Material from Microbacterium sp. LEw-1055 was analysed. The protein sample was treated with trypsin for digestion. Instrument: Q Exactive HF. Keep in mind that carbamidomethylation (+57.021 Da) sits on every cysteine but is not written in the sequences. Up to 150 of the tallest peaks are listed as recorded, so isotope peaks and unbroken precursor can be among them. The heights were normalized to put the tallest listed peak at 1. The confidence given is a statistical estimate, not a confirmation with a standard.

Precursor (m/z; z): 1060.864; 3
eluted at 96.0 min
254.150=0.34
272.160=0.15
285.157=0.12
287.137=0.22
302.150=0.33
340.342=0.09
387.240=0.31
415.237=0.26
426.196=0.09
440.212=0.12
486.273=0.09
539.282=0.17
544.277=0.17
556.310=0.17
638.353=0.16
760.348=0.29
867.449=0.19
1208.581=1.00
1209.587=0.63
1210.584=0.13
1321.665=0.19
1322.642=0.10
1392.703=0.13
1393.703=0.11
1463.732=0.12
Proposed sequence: GITANVVAPGFIETDMTAALPEDTQAEYKK (high)
PTMs: none
Chemical formula: C140H222N34O48S
Monoisotopic mass: 3179.5696 Da
Share of listed intensity explained: 80%
Backbone bonds with an ion: 7 of 29
Measured neutral mass: 3179.570 Da
Ions assigned: 638.35: y(5) | 1208.58: y(10) | 1321.67: y(11) | 1392.70: y(12) | 1463.73: y(13) | 272.16: b(3) | 556.31: b(6) | 254.15: b(3)-H2O | 440.21: b(5)-NH3 | 539.28: b(6)-NH3 | 285.16: internal ANV | 287.14: internal TAN | 302.15: internal PGF | 415.24: internal PGFI | 544.28: internal PGFIE | 1209.59: y(10) M+1 | 1210.58: y(10) M+2 | 1393.70: y(12) M+1